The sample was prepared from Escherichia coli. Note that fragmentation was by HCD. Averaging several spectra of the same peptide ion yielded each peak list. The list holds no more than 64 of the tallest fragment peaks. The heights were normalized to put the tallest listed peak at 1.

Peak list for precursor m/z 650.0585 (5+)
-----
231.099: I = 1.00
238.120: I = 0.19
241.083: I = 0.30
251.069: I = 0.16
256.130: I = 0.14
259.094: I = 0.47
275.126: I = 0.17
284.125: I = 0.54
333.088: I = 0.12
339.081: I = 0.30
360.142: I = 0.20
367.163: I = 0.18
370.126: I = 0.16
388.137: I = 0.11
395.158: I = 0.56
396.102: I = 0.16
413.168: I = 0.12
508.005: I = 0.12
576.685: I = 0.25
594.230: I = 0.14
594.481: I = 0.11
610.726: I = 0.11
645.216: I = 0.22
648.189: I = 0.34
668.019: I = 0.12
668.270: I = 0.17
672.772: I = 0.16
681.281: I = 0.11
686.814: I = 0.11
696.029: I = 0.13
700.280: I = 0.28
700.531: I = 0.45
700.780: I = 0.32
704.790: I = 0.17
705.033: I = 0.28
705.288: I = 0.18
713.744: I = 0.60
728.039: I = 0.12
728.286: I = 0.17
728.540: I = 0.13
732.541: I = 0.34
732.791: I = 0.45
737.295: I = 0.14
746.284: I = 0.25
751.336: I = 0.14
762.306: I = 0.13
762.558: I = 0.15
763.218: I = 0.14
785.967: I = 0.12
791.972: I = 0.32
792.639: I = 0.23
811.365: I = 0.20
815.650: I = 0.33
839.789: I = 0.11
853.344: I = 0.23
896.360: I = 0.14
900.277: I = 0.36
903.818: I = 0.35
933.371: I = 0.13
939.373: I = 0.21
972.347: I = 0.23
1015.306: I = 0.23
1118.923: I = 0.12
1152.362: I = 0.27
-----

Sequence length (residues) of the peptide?
28 residues long.

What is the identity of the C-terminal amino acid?
Residue: cysteine (C).

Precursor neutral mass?
3245.256 Da, where the mass equals 5 times (m/z − 1.00728).

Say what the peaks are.
339.081 -> y2, 396.102 -> y3, 648.189 -> y5, 763.218 -> y6, 900.277 -> y7, 1015.306 -> y8, 1152.362 -> y9, 576.685 -> y9^2+, 645.216 -> y10^2+, 713.744 -> y11^2+, 839.789 -> y13^2+, 903.818 -> y15^2+, 972.347 -> y16^2+, 1118.923 -> y19^2+, 746.284 -> y19^3+, 791.972 -> y20^3+, 815.650 -> y21^3+, 853.344 -> y22^3+, 896.360 -> y23^3+, 939.373 -> y24^3+, 284.125 -> b3-H2O, 413.168 -> b4-H2O, 333.088 -> internal-DGC(+57.02), 360.142 -> internal-TEE, 370.126 -> internal-EEE-H2O, 388.137 -> internal-EEE

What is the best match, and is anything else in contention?
EATEEELAHGHVHGAHDHHHDHDHDGC(+57.02)C(+57.02)
Certainty: high, 99%